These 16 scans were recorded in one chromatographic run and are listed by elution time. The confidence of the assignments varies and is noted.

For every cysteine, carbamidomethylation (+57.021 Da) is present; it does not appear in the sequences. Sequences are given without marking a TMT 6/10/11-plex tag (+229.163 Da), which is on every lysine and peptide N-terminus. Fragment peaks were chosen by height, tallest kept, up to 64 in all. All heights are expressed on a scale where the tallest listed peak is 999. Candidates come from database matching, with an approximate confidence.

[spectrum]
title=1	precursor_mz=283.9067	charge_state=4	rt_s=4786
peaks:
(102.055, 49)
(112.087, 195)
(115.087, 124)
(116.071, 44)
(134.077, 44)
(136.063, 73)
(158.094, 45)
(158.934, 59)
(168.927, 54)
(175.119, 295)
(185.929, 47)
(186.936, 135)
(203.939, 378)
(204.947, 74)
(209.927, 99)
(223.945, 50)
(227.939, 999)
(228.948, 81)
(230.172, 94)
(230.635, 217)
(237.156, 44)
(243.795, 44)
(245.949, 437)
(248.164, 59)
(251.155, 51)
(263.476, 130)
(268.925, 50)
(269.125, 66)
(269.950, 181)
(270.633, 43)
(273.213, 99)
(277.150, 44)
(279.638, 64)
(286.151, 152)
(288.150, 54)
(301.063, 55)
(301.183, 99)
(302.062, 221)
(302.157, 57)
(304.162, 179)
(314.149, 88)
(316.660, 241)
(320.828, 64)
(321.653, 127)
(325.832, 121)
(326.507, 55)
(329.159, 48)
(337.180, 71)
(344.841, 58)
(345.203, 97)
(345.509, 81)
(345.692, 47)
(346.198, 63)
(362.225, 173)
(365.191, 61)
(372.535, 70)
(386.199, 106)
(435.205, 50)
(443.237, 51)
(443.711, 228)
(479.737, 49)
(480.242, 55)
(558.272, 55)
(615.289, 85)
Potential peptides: {"DRGDRER": 0.95}
Elemental formula: C41[13C]4H78N17[15N]O16
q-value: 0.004
Observed mass: 1131.598 Da
Residues whose order the peaks leave open: none
Matched peaks:
y1	175.12
y2	304.16
y3(2+)	230.64
y4(2+)	288.15
y5(2+)	316.66
y6(3+)	263.48
b1	345.20
b2(2+)	251.16
b4(2+)	337.18
b5(3+)	277.15
y1-NH3	158.09
y2-H2O	286.15
y3-NH3	443.24
y4-NH3	558.27
y4-NH3(2+)	279.64
y5-NH3	615.29
y6-NH3(2+)	386.20
int. RGD	329.16
imm E	102.06
imm R-NH3	112.09
whole tag	230.17

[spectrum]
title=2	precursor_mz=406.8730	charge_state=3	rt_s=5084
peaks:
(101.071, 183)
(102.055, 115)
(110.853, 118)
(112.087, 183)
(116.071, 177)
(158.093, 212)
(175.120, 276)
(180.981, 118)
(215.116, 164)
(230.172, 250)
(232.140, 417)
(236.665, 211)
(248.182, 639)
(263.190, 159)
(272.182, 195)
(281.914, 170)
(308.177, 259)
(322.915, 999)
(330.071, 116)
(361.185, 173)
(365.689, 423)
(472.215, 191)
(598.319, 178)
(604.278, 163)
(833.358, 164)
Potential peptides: {"RNDDQEGR": 0.90}
Elemental formula: C44[13C]4H80N17[15N]O19
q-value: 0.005
From protein: NFX1-type zinc finger-containing protein 1 (Znfx1, Q8R151)
Observed mass: 1217.597 Da
Residues whose order the peaks leave open: N2-D3
Matched peaks:
y1	175.12
y2	232.14
y3	361.19
y5	604.28
y7	833.36
b3(2+)	308.18
b4(2+)	365.69
y1-NH3	158.09
y2-NH3	215.12
y4-NH3	472.22
b3-NH3	598.32
imm Q	101.07
imm E	102.06
imm R-NH3	112.09
whole tag	230.17

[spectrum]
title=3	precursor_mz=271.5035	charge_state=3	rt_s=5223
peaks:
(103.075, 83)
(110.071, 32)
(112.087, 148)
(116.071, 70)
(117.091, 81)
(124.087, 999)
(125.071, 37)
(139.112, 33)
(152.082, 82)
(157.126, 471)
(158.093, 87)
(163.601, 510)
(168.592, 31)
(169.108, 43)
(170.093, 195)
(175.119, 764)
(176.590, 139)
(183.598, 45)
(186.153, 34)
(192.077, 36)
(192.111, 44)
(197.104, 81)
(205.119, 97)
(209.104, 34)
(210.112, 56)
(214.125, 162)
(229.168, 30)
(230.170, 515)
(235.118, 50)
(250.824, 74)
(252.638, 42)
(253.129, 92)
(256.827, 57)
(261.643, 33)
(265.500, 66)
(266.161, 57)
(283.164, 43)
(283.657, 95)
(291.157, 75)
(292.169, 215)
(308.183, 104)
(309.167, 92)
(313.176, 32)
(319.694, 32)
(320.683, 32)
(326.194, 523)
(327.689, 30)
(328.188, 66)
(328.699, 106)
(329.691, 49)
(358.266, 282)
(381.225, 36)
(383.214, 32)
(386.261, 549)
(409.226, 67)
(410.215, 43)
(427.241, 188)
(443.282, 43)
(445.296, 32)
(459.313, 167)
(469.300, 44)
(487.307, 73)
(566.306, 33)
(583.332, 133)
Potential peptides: unknown
Observed mass: 811.489 Da

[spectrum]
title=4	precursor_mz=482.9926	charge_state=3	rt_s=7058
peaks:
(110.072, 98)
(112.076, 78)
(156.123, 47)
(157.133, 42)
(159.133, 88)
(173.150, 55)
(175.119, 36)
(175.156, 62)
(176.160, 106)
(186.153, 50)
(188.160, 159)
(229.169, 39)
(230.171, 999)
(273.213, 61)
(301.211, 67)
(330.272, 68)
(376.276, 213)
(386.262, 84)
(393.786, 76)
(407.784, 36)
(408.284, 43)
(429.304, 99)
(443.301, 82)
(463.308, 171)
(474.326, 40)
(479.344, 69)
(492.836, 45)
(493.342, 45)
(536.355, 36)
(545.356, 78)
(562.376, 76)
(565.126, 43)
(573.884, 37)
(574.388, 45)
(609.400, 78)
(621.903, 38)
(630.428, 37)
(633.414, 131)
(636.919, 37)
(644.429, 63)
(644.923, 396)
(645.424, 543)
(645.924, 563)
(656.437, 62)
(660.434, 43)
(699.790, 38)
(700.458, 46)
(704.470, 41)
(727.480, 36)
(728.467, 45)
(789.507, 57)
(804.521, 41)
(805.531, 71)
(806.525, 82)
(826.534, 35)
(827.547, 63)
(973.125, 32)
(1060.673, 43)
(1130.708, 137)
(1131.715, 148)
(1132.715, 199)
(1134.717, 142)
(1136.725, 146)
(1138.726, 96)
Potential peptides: {"NLKAVSK": 0.55}
Observed mass: 1445.956 Da
Matched peaks:
y1	376.28
y2	463.31
y3	562.38
y4	633.41
b3(2+)	407.78
b4(2+)	443.30
b5(2+)	492.84
b6(2+)	536.36
y3-NH3	545.36
a2	429.30
whole tag	230.17
b5(2+)+i	493.34

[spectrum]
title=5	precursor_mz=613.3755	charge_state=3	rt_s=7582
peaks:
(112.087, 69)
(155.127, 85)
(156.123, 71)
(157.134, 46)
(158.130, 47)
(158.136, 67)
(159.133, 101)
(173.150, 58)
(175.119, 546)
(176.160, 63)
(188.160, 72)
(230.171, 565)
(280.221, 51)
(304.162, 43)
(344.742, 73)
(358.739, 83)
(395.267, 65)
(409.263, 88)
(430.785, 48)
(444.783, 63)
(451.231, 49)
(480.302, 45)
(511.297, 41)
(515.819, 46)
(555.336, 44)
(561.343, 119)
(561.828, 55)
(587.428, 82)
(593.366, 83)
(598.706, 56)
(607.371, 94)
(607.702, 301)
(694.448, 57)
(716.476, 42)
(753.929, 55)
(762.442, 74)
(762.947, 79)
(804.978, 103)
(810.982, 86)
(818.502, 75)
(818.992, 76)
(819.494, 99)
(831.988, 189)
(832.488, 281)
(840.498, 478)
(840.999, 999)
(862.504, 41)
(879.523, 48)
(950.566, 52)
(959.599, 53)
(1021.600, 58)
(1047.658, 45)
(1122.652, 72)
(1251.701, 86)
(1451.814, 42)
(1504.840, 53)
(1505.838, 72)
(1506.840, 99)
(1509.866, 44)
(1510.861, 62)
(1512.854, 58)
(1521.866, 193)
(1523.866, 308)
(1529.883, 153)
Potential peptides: unknown
Observed mass: 1837.105 Da

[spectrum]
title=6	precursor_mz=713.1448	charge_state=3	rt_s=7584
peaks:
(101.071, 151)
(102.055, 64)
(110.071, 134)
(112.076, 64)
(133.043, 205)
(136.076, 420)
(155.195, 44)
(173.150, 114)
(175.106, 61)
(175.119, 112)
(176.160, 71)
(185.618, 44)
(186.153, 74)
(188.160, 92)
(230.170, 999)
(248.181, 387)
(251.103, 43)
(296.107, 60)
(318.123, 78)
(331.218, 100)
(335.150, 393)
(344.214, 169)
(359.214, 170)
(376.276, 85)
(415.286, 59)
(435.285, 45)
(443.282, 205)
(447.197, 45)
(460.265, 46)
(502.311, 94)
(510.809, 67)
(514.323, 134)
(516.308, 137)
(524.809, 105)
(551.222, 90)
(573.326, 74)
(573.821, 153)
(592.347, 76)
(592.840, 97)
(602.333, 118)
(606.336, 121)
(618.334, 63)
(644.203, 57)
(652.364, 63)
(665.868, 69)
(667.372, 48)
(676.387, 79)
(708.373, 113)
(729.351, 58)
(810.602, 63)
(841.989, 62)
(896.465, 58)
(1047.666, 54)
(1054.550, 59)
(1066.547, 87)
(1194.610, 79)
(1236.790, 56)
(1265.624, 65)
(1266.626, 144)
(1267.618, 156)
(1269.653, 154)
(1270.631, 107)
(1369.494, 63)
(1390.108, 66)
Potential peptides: unidentified
Observed mass: 2136.413 Da

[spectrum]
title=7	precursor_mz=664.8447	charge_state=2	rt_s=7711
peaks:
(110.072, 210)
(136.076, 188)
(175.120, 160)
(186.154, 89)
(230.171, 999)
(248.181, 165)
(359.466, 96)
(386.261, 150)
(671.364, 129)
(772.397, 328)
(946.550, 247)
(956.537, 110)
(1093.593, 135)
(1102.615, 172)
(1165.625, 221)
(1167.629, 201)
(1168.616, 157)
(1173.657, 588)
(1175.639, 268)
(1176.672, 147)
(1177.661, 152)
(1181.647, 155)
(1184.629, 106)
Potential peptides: unknown
Observed mass: 1327.675 Da

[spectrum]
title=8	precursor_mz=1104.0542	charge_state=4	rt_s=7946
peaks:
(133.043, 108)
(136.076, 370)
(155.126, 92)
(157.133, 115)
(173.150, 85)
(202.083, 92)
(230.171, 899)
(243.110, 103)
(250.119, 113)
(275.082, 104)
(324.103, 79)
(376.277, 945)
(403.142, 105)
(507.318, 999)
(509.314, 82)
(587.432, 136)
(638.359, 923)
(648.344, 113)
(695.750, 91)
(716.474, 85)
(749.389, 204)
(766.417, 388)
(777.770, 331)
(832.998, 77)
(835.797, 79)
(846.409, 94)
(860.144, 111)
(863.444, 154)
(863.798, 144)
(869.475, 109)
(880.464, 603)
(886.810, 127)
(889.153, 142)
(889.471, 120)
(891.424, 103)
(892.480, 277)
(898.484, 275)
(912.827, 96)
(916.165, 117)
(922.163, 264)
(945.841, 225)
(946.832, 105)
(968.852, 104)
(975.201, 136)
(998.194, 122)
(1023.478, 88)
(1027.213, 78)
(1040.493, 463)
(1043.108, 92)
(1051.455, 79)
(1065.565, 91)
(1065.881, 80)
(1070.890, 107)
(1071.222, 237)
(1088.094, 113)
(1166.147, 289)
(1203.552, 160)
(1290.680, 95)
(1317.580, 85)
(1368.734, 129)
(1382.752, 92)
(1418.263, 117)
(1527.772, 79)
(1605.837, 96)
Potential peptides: no reliable match
Observed mass: 4412.188 Da

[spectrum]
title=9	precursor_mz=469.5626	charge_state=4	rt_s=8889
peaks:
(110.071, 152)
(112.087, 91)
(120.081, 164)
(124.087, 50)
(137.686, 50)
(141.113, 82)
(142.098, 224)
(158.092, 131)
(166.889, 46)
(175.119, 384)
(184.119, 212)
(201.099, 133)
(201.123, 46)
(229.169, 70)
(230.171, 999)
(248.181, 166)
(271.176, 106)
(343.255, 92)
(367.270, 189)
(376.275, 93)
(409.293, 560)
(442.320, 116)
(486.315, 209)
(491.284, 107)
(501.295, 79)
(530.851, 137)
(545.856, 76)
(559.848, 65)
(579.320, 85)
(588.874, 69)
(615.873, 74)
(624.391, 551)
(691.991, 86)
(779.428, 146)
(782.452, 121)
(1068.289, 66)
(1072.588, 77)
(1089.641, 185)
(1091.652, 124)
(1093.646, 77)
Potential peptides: no reliable match
Observed mass: 1874.221 Da

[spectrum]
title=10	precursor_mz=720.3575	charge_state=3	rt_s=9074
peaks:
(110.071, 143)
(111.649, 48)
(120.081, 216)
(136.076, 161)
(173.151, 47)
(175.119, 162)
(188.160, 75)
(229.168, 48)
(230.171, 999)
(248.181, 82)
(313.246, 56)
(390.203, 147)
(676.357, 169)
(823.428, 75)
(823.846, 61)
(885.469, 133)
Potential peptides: no reliable match
Observed mass: 2158.051 Da

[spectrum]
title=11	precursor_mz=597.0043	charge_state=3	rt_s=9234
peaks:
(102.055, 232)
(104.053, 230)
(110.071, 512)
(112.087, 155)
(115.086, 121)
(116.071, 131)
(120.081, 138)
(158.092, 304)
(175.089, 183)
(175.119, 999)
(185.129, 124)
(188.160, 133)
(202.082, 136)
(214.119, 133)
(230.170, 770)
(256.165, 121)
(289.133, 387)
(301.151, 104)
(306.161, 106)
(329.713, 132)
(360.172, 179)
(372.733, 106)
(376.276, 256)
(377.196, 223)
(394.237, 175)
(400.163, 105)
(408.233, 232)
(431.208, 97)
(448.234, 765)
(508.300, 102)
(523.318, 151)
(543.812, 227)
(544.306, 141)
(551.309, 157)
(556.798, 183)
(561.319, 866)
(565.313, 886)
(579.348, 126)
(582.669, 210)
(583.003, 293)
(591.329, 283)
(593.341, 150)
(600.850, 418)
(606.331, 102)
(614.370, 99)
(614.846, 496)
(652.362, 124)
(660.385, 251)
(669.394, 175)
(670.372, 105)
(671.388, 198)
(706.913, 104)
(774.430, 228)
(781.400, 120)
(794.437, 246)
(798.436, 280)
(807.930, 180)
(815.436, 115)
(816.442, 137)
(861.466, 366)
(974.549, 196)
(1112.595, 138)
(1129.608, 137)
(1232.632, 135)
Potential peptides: no reliable match
Observed mass: 1787.991 Da

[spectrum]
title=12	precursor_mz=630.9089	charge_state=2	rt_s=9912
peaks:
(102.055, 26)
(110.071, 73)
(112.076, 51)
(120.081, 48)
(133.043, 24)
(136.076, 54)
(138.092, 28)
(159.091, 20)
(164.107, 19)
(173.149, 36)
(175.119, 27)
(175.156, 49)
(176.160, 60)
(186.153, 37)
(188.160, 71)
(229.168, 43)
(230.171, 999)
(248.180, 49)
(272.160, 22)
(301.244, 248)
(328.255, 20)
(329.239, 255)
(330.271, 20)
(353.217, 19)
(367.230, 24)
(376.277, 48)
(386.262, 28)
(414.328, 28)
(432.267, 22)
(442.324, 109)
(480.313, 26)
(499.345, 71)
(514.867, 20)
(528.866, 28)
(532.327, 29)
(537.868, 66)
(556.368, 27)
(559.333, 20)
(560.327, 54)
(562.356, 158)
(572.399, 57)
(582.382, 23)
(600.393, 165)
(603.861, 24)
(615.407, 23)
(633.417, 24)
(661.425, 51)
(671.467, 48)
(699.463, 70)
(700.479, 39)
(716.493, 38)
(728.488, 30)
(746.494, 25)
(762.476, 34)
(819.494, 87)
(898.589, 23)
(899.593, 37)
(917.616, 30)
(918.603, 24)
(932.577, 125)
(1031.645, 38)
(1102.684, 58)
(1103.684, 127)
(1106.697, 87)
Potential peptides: unidentified
Observed mass: 1259.803 Da

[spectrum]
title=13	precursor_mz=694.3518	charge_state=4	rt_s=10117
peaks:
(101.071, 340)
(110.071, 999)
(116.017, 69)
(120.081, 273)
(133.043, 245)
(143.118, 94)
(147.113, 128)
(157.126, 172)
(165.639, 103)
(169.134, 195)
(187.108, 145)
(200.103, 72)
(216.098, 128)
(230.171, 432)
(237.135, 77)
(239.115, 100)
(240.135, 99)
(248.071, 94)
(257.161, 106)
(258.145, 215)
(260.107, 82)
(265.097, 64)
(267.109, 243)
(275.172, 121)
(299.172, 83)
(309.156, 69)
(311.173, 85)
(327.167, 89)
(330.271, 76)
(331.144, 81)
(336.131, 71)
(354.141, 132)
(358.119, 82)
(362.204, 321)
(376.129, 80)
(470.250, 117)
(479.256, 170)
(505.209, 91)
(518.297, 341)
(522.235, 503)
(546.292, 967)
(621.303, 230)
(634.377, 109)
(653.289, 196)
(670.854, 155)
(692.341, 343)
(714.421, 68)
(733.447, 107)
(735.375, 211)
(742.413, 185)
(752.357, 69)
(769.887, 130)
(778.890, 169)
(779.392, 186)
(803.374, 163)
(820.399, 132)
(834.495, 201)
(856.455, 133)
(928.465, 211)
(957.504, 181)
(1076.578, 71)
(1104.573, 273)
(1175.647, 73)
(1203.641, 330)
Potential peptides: no reliable match
Observed mass: 2773.378 Da

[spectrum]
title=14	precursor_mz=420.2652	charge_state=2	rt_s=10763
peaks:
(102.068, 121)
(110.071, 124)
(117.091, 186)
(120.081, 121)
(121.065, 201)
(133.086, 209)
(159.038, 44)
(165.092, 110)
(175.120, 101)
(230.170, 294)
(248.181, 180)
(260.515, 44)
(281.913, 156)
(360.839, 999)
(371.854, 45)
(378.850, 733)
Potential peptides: not identified
Observed mass: 838.516 Da

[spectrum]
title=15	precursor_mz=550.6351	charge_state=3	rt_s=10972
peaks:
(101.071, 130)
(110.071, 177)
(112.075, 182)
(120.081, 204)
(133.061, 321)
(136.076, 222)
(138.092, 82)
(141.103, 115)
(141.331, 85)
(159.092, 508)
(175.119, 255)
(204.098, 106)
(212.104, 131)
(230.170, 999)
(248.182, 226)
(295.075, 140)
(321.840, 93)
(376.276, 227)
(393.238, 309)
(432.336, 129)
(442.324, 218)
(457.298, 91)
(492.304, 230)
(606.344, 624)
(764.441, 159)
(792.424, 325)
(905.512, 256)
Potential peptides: {"YVNWIQQTIAAN": 0.90}
Elemental formula: C73[13C]4H117N18[15N]O21
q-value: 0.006
Observed mass: 1648.883 Da
Residues whose order the peaks leave open: Q6-A10
Matched peaks:
y1	133.06
y2	204.10
b1	393.24
b2	492.30
b3	606.34
b4	792.42
b5	905.51
imm Q	101.07
imm Y	136.08
imm W	159.09
whole tag	230.17

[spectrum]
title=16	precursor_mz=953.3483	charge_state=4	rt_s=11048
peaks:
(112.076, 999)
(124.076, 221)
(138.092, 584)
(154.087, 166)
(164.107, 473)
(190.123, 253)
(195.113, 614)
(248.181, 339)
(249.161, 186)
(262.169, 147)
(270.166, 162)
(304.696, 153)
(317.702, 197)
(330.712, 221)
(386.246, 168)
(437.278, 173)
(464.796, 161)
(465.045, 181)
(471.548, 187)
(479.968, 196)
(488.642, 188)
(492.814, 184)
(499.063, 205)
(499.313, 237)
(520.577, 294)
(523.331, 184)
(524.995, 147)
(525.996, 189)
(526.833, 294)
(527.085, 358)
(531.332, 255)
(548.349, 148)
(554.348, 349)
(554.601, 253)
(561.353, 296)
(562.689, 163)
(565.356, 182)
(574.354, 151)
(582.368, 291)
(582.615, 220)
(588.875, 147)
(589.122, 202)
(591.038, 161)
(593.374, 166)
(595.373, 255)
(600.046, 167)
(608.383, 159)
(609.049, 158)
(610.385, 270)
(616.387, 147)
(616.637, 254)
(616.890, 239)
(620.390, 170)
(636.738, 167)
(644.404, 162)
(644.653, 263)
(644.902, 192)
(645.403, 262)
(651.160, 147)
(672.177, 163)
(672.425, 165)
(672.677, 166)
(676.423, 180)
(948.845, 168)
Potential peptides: no reliable match
Observed mass: 3809.364 Da

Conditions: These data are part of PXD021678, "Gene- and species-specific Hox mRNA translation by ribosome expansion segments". The sample under study is from Mus musculus. Conditions of this sample: strain: C3H/10T1/2; material: cell lysate; extract: 4xS1m aptamer RNA pulldown, RNase A eluate. Digest: trypsin. Peptides were fragmented with HCD and the spectra were recorded on LTQ Orbitrap Elite.